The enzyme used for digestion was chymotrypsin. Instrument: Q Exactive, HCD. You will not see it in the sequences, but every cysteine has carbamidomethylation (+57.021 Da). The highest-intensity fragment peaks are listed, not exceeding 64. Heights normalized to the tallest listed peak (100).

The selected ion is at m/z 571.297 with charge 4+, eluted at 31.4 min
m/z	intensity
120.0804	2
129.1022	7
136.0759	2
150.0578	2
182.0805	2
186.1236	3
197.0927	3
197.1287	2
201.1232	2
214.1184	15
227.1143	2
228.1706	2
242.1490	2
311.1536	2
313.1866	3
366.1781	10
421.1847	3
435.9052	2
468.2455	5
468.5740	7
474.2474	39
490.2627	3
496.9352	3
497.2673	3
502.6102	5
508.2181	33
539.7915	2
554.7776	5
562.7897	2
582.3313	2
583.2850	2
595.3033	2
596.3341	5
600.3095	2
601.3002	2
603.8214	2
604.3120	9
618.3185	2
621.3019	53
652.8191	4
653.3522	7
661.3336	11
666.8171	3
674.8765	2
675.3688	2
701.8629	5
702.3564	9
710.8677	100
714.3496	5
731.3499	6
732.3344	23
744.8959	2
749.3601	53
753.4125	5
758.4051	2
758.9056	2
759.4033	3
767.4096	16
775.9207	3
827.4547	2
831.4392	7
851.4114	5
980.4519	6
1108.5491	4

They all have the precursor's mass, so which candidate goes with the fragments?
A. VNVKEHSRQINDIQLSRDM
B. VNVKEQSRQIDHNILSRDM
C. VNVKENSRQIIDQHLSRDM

Option A.

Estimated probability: 0.99
Fragment ions: 710.8677 -> b12++, 749.3601 -> y6, 621.3019 -> y5, 474.2474 -> b12+++, 508.2181 -> y4, 732.3344 -> y6-NH3, 767.4096 -> b13++, 214.1184 -> b2, 366.1781 -> y6-H2O++, 702.3564 -> b12-NH3++, 653.3522 -> b11++, 831.4392 -> b14++, 731.3499 -> y6-H2O, 701.8629 -> b12-H2O++, 596.3341 -> b10++, 313.1866 -> b3, 186.1236 -> a2, 421.1847 -> y3, 197.0927 -> b2-NH3, 759.4033 -> b13-H2O++ 13C2, 758.9056 -> b13-H2O++ 13C, 201.1232 -> int. LS, 228.1706 -> int. VK, 435.9052 -> b11+++, 242.1490 -> int. QI, 311.1536 -> y5++, 539.7915 -> b9++, 758.4051 -> b13-H2O++, 150.0578 -> y1